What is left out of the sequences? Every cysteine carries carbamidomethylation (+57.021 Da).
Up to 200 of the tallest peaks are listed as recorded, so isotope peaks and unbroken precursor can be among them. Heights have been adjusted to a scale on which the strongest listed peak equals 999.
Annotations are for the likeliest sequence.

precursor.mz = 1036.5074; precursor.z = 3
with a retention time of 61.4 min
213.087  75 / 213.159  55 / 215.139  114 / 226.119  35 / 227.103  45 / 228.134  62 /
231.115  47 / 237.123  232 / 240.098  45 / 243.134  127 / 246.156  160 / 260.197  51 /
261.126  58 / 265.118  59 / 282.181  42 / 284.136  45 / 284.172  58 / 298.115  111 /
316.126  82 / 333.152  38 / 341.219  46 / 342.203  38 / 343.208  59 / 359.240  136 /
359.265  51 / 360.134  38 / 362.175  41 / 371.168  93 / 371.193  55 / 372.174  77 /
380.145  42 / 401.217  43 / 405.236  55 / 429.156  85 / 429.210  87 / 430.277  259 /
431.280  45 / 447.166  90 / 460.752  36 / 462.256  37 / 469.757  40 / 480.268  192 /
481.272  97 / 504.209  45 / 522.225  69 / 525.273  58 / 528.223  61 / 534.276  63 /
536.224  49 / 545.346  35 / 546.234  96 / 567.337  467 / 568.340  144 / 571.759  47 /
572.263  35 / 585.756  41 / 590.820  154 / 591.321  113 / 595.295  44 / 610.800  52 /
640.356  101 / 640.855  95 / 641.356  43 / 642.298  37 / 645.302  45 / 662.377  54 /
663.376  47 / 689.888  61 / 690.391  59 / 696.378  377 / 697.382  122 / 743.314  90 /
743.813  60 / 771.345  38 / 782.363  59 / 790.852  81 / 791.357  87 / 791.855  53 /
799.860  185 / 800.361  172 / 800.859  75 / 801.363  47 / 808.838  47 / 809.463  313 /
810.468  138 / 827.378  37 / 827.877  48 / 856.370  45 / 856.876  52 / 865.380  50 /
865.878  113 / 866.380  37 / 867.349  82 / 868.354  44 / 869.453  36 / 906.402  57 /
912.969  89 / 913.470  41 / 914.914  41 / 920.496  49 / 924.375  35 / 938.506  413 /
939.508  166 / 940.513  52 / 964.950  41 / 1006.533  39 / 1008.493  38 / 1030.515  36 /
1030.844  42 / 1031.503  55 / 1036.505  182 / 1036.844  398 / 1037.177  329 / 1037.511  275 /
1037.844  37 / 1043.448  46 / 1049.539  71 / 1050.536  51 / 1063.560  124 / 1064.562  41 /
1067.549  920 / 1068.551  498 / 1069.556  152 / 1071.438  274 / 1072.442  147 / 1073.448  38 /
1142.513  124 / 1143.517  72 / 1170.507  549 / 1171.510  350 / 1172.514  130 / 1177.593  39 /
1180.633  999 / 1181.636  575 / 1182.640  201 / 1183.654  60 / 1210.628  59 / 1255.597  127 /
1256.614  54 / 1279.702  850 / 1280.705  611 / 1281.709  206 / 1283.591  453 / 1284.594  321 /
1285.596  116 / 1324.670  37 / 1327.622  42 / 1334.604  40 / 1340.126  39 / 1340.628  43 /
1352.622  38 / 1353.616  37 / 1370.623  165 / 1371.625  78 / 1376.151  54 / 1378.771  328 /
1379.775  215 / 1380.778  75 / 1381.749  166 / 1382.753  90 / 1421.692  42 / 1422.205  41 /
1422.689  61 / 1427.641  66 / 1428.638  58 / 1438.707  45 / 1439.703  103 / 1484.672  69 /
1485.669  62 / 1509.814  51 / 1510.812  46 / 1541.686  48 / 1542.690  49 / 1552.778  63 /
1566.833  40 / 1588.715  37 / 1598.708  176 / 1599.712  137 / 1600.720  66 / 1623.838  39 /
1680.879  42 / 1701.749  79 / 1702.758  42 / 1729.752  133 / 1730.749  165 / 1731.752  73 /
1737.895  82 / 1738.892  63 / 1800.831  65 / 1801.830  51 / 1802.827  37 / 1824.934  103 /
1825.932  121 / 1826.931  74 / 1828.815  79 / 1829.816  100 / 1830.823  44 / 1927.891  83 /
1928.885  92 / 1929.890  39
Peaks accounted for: 1180.633 -> y(10); 1067.549 -> y(9); 1279.702 -> y(11); 1280.705 -> y(11) iso1; 1181.636 -> y(10) iso1; 1170.507 -> b(10); 1068.551 -> y(9) iso1; 567.337 -> y(5); 1283.591 -> b(11); 938.506 -> y(8); 1036.844 -> precursor+++ iso1; 696.378 -> y(6); 1171.510 -> b(10) iso1; 1037.177 -> precursor+++ iso2; 1378.771 -> y(12); 1284.594 -> b(11) iso1; 809.463 -> y(7); 1037.511 -> precursor+++ iso3; 1071.438 -> b(9); 430.277 -> y(4); 237.123 -> a(2); 1379.775 -> y(12) iso1; 1281.709 -> y(11) iso2; 1182.640 -> y(10) iso2; 799.860 -> b(16)++; 1036.505 -> precursor+++; 1598.708 -> b(16); 800.361 -> b(16)++ iso1; 939.508 -> y(8) iso1; 1730.749 -> b(17) iso1; 1370.623 -> b(12); 246.156 -> y(2); 590.820 -> y(10)++; 1069.556 -> y(9) iso2; 1072.442 -> b(9) iso1; 568.340 -> y(5) iso1; 810.468 -> y(7) iso1; 1599.712 -> b(16) iso1; 359.240 -> y(3); 1729.752 -> b(17); 1172.514 -> b(10) iso2; 243.134 -> internal-IE; 1255.597 -> a(11); 1142.513 -> a(10); 697.382 -> y(6) iso1; 1825.932 -> y(18) iso1; 1285.596 -> b(11) iso2; 215.139 -> internal-IE-CO; 591.321 -> y(10)++ iso1; 1824.934 -> y(18); 640.356 -> y(11)++; 1829.816 -> b(18) iso1; 640.855 -> y(11)++ iso1; 1928.885 -> b(19) iso1; 912.969 -> y(18)++; 791.357 -> b(16)-H2O++ iso1; 1927.891 -> b(19); 1737.895 -> y(17); 867.349 -> b(7); 790.852 -> b(16)-H2O++; 1701.749 -> a(17); 1828.815 -> b(18); 1371.625 -> b(12) iso1; 372.174 -> internal-IEE; 800.859 -> b(16)++ iso2; 1380.778 -> y(12) iso2; 1826.931 -> y(18) iso2; 1731.752 -> b(17) iso2; 1143.517 -> a(10) iso1; 1049.539 -> y(9)-H2O; 1484.672 -> b(14); 1427.641 -> b(13); 1600.720 -> b(16) iso2; 1800.831 -> a(18); 1738.892 -> y(17) iso1; 534.276 -> y(9)++; 1485.669 -> b(14) iso1; 1422.689 -> b(27)-H2O++; 689.888 -> y(12)++; 265.118 -> b(2); 690.391 -> y(12)++ iso1; 1428.638 -> b(13) iso1; 284.172 -> y(5)++; 525.273 -> y(9)-H2O++; 906.402 -> b(18)-NH3++; 405.236 -> y(7)++; 213.159 -> internal-VI; 791.855 -> b(16)-H2O++ iso2; 856.876 -> b(17)-H2O++ iso1; 940.513 -> y(8) iso2; 1801.830 -> a(18) iso1; 1050.536 -> y(9)-H2O iso1; 1509.814 -> y(13); 865.380 -> b(17)++; 1542.690 -> b(15) iso1; 920.496 -> y(8)-H2O; 536.224 -> b(9)++; 1541.686 -> b(15); 801.363 -> b(16)++ iso3; 231.115 -> internal-MV; 1510.812 -> y(13) iso1; 1043.448 -> a(9); 431.280 -> y(4) iso1; 856.370 -> b(17)-H2O++; 868.354 -> b(7) iso1; 1830.823 -> b(18) iso2; 641.356 -> y(11)++ iso2; 1030.844 -> precursor-H2O+++ iso1; 1680.879 -> y(16); 380.145 -> b(3); 1702.758 -> a(17) iso1; 913.470 -> y(18)++ iso1; 914.914 -> b(18)++; 585.756 -> b(10)++; 1566.833 -> y(14); 469.757 -> y(8)++; 1929.890 -> b(19) iso2; 342.203 -> internal-VIE; 771.345 -> b(15)++; 1073.448 -> b(9) iso2; 1352.622 -> b(12)-H2O; 642.298 -> b(11)++; 1802.827 -> a(18) iso2; 1353.616 -> b(12)-H2O iso1; 869.453 -> y(17)++; 1030.515 -> precursor-H2O+++; 460.752 -> y(8)-H2O++; 924.375 -> b(8)
Top hit: TYDTDRDGFVISGGGGMVVIEELEHALAR
Match confidence: 0.99
Modifications: none
Chemical formula: C134H211N37O46S
Theoretical neutral mass: 3106.5030 Da
Precursor error: -0.8 ppm
Share of listed intensity explained: 81%
Bond coverage: 23 of 28
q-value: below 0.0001
Protein: 3-oxoacyl-[acyl-carrier-protein] synthase 1 (fabB, B6EIW2)
Organism: Aliivibrio salmonicida
Measured neutral mass: 3106.500 Da
Order taken from the database: T1-Y2, T4-D7, A28-R29

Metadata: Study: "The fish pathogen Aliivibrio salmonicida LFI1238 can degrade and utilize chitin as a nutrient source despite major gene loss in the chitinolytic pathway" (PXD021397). Material from Aliivibrio salmonicida LFI1238 was analysed. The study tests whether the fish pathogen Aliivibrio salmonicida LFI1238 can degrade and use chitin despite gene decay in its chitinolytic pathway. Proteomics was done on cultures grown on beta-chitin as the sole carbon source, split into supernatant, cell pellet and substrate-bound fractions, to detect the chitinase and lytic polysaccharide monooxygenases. Conditions of this sample: strain: LFI1238; medium: minimal medium with 1% beta-chitin as sole carbon source; time: mid-exponential phase. Protease: trypsin. Mass spectrometer Q Exactive, fragmentation HCD.